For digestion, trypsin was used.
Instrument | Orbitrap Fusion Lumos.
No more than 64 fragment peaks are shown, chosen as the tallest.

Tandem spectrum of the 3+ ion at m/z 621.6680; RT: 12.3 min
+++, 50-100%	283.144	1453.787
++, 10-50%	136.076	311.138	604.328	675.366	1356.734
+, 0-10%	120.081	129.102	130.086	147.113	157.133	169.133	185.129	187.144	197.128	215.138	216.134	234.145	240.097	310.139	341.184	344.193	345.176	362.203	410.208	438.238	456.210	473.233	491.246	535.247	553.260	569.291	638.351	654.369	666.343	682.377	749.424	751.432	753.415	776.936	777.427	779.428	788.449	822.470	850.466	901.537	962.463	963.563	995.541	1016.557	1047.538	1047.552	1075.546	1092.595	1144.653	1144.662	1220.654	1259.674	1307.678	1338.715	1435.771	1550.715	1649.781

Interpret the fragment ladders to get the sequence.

A precursor at m/z 621.6680 with charge 3+ means a neutral mass of 1861.982 Da.

From the C-terminus, the y series, with water plus one proton (19.018) as its origin:
y1 147.113: +128.095 = K
y2 234.145: +87.032 = S
y3 362.203: +128.058 = Q
y4 491.246: +129.043 = E
y5 604.328: +113.082 = L/I
y6 675.366: +71.038 = A
y7 788.449: +113.083 = L/I
y8 901.537: +113.088 = L/I
y9 1016.557: +115.020 = D
y10 1144.653: +128.096 = K
y12 1356.734: +212.081 = maybe D + P; order not shown
y13 1453.787: +97.053 = P
Last y ion to MH+: 409.20 = a gap, left open

b-ion series, N-terminus onward, starting at 1.007 (a proton):
b2 311.138: +310.131 = maybe F + Y; order not shown
b3 410.208: +99.070 = V
b? 962.463: +552.255 = a gap, left open
b? 1075.546: +113.083 = L/I
b? 1259.674: +184.128 = maybe A + L/I; order not shown

Together the steps give [gap 310.131]VP[gap 212.081]KDLLALEQSK, with each open stretch written as its mass. Read L as L or I.

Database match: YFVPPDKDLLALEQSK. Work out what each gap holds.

The gap of 310.131 is YF, calculated 310.132.
The gap of 212.081 is PD, calculated 212.080.
The whole peptide comes to 1861.983 Da, against 1861.982 measured.

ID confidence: near certain
Marked peaks: F immonium 120.081 | y1-H2O+ 129.102 | y1-NH3+ 130.086 | Y immonium 136.076 | y1+ 147.113 | LA-CO internal 157.133 | VP-CO internal 169.133 | LA internal 185.129 | VP internal 197.128 | y2-H2O+ 216.134 | y2+ 234.145 | a2+ 283.144 | PPD internal 310.139 | b2+ 311.138 | PDK internal 341.184 | y3-H2O+ 344.193 | y3-NH3+ 345.176 | y3+ 362.203 | b3+ 410.208 | PPDK internal 438.238 | PDKD internal 456.210 | y4-H2O+ 473.233 | y4+ 491.246 | PPDKD internal 553.260 | PDKDL internal 569.291 | y5+ 604.328 | PPDKDL internal 666.343 | y6+ 675.366 | PDKDLL internal 682.377 | y14++ 776.936 | y7+ 788.449 | y15++ 850.466 | y8+ 901.537 | b8+ 962.463 | y9+ 1016.557 | a9+ 1047.552 | b9+ 1075.546 | y10+ 1144.653 | b11+ 1259.674 | y12-H2O+ 1338.715 | y12+ 1356.734 | y13-H2O+ 1435.771 | y13+ 1453.787